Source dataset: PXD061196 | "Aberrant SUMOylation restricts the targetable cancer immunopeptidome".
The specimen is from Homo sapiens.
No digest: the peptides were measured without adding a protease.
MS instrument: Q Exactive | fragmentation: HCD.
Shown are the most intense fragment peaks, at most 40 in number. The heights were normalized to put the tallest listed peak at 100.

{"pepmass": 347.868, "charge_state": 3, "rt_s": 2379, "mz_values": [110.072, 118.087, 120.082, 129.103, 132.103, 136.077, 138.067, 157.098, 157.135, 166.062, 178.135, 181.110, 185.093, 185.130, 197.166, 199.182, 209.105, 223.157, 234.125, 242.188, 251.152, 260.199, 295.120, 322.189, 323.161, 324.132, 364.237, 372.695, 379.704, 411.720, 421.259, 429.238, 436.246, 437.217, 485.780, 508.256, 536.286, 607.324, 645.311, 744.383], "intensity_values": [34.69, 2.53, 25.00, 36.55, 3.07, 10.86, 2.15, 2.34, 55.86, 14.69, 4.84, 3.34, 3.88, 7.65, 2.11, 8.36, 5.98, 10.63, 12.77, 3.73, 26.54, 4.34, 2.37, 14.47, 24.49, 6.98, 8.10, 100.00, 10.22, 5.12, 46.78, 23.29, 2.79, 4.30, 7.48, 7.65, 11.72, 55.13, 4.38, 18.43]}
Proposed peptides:
* ALLHADFRV [0.99]
Calculated monoisotopic mass: 1040.5767 Da | Intensity explained: 74% | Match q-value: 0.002 | From protein: tRNA (guanine(26)-N(2))-dimethyltransferase (TRMT1, Q9NXH9) | Residues whose order the peaks leave open: F7-R8
Annotation:
110.072: imm H
118.087: y1
120.082: imm F
157.135: a2
181.110: int. HA-CO
185.130: b2
209.105: int. HA
223.157: int. LH-CO
251.152: int. LH
322.189: int. LHA
324.132: int. HAD
364.237: int. LLH
372.695: y6 2+
421.259: y3
429.238: y7 2+
437.217: int. LHAD
485.780: y8 2+
536.286: y4
607.324: y5
744.383: y6